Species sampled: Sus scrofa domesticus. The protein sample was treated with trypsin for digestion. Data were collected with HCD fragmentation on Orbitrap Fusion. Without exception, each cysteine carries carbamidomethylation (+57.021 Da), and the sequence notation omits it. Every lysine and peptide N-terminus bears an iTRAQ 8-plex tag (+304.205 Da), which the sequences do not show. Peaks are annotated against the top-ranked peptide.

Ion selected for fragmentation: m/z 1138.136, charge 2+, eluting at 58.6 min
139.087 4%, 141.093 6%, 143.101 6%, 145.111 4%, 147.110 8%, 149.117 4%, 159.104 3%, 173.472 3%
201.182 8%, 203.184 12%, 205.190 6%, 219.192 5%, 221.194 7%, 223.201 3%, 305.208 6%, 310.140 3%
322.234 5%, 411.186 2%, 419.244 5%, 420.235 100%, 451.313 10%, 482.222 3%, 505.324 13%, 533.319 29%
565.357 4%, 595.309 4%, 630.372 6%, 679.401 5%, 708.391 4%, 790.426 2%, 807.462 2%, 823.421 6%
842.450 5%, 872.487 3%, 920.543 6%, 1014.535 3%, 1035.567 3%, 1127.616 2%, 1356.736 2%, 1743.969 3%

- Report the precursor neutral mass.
  Neutral mass = 2 × (m/z − 1.00728) = 2274.257 Da.

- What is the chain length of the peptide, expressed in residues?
  The peptide has 15 residues.

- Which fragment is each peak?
  451.313 = y1 +K; 565.357 = y2 +N; 679.401 = y3 +N; 807.462 = y4 +Q; 920.543 = y5 +L; 1035.567 = y6 +D; 420.235 = b1 +D; 533.319 = b2 +L; 630.372 = b3 +P; 842.450 = b5 +PD; 1014.535 = b7 +TA; 1127.616 = b8 +L; 790.426 = y4-NH3; 505.324 = a2; 310.140 = internal PPD; 411.186 = internal PPDT; 482.222 = internal PPDTA; 595.309 = internal PPDTAL

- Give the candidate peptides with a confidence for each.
  DLPPDTALLDLQNNK
How sure: 99%

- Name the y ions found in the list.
  y1, y2, y3, y4, y5 and y6.